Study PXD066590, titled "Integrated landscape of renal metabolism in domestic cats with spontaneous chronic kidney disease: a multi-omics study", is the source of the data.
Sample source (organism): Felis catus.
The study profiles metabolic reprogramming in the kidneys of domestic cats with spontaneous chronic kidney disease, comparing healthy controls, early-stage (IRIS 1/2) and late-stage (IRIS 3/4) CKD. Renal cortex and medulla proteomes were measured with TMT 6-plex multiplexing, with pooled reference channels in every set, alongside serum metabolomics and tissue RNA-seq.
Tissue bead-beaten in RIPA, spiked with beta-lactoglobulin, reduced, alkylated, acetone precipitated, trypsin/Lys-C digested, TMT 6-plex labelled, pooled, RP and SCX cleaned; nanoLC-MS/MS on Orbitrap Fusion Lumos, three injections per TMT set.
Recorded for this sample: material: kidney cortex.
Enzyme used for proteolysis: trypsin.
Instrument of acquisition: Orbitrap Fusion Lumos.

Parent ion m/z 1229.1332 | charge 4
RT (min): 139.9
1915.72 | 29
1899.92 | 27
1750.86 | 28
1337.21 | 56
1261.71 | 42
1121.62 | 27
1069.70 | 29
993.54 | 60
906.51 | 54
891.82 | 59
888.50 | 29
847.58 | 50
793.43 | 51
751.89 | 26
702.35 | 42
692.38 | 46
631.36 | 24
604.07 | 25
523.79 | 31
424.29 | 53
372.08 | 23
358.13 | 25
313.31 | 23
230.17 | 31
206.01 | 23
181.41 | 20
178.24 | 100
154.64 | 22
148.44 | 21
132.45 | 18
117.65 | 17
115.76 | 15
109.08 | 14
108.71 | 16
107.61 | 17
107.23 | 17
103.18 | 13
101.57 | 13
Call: [+229.1629]-FTVDTISAGQGDVMVFVEDPEGNK[+229.1629]EEAQVTPDSDK[+229.1629]NK[+229.1629]
Assignment confidence: strong, 90%
Mods: a TMT 6/10/11-plex tag on the N-terminus, a TMT 6/10/11-plex tag on K24, a TMT 6/10/11-plex tag on K35 and a TMT 6/10/11-plex tag on K37
Source protein: Calponin-homology (CH) domain-containing protein (FLNB, A0ABI7YC43)
Location: 277-313
Precursor neutral mass: 4912.504 Da
Stretches of unproven order: F1-D4, A8-G9, Q10-V15, F16-D19, P20-T30, P31-D34, K35-K37
Fragment assignments:
* 230.17 = intact tag
* 358.13 = int GQGD
* 424.29 = y3++
* 631.36 = y7++
* 692.38 = b4
* 793.43 = b5
* 847.58 = y3
* 888.50 = b6-H2O
* 891.82 = y18+++
* 906.51 = b6
* 993.54 = b7
* 1121.62 = b9
* 1261.71 = y7
* 1337.21 = y18++
* 1750.86 = b15